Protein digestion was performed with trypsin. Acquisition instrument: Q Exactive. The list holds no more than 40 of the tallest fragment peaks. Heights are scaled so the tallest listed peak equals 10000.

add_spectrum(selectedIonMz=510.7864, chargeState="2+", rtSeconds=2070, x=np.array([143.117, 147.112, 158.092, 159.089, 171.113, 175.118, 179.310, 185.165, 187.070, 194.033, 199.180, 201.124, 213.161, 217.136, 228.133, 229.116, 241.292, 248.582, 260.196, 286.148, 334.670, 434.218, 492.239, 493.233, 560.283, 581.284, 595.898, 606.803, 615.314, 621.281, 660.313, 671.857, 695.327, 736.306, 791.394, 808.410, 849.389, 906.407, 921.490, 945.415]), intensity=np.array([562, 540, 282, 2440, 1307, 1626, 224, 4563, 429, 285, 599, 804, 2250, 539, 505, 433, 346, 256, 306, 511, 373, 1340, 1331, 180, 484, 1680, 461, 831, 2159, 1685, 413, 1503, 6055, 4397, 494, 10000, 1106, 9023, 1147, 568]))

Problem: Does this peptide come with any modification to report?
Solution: No, nothing to report.

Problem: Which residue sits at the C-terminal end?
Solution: R = arginine.

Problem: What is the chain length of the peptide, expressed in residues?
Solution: 8 residues in total.

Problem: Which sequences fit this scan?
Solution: VLLNFMQR (firm, 99%)

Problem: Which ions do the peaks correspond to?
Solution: y1 +R at 175.12; y3 +MQ at 434.22; y4 +F at 581.28; y5 +N at 695.33; y6 +L at 808.41; y7 +L at 921.49; b2 +VL at 213.16; y1-NH3 at 158.09; y2-NH3 at 286.15; a2 at 185.17; int. LN at 228.13
Probably mixed in: IGIDEWMR/2 at m/z 510.25, with b2 at 171.11; y3 at 492.24; y4 at 621.28; y5 at 736.31; y6 at 849.39; y7 at 906.41